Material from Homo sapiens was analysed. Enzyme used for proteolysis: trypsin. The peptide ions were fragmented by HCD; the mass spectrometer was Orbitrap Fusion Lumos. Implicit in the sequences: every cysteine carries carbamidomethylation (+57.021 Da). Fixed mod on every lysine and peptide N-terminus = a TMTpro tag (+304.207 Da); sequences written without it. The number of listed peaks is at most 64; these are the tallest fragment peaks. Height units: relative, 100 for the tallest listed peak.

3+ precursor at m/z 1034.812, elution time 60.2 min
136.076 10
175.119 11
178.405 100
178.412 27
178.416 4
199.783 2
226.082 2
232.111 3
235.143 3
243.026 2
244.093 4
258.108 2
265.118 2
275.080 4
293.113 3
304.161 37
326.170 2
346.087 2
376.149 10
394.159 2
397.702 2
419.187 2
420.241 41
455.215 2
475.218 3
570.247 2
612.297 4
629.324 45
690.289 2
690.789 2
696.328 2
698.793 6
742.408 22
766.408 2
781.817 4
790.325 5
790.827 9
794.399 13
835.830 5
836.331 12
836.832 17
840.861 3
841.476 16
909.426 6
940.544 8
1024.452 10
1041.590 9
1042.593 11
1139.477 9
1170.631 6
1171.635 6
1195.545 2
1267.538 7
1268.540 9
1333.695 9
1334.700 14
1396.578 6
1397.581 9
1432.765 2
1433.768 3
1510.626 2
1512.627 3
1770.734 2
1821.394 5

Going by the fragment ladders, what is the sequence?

Neutral mass 3101.414 Da (precursor m/z 1034.812, 3+).

We read the y series from the C-terminus, starting from water plus a proton (19.018):
y1 175.119: +156.101 = R
y2 304.161: +129.042 = E
y3 419.187: +115.026 = D
y5 629.324: +210.137 = possibly L/I + P
y6 742.408: +113.084 = L/I
y7 841.476: +99.068 = V
y8 940.544: +99.068 = V
y9 1041.590: +101.046 = T
y10 1170.631: +129.041 = E
y11 1333.695: +163.064 = Y
y12 1432.765: +99.070 = V
From the last y ion to the intact peptide (MH+): 1669.66 = a gap, not read here

Starting from a proton (1.007), the b series reads from the N-terminus:
b1 420.241: +419.234 = D with the terminal +304.21
b? 794.399: +374.158 = a gap, not read here
b? 909.426: +115.027 = D
b? 1024.452: +115.026 = D
b? 1139.477: +115.025 = D
b? 1267.538: +128.061 = Q
b? 1396.578: +129.040 = E
b? 1510.626: +114.048 = N

b 1510.626 plus y 1432.765 differs from the neutral mass plus two protons by 160.04 = C(+57.02)

The steps fix D{374.158}DDDQENCVYETVVL{210.137}DER, where a mass stands for residues that they leave open. L = Leu or Ile.

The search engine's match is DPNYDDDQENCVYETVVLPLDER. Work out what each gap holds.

PNY weighs 374.159, for the gap of 374.158.
PL weighs 210.137, for the gap of 210.137.
Calculated mass 3101.410 Da; observed 3101.414 Da.

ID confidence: 99%
Explained peaks: [(629.324, "y5"), (420.241, "b1"), (304.161, "y2"), (742.408, "y6"), (841.476, "y7"), (1334.700, "y11 iso1"), (794.399, "b4"), (175.119, "y1"), (1042.593, "y9 iso1"), (1024.452, "b6"), (136.076, "imm. Y"), (376.149, "internal-YET-H2O"), (1268.540, "b8 iso1"), (1041.590, "y9"), (1333.695, "y11"), (1397.581, "b9 iso1"), (1139.477, "b7"), (940.544, "y8"), (1267.538, "b8"), (1171.635, "y10 iso1"), (909.426, "b5"), (1170.631, "y10"), (1396.578, "b9"), (612.297, "y5-NH3"), (244.093, "internal-DQ"), (275.080, "internal-NC"), (1433.768, "y12 iso1"), (293.113, "internal-YE"), (346.087, "internal-DDD"), (265.118, "internal-YE-CO"), (1510.626, "b10"), (326.170, "internal-PLD"), (1432.765, "y12"), (455.215, "internal-PLDE"), (766.408, "a4"), (394.159, "internal-YET"), (419.187, "y3"), (258.108, "internal-QE")]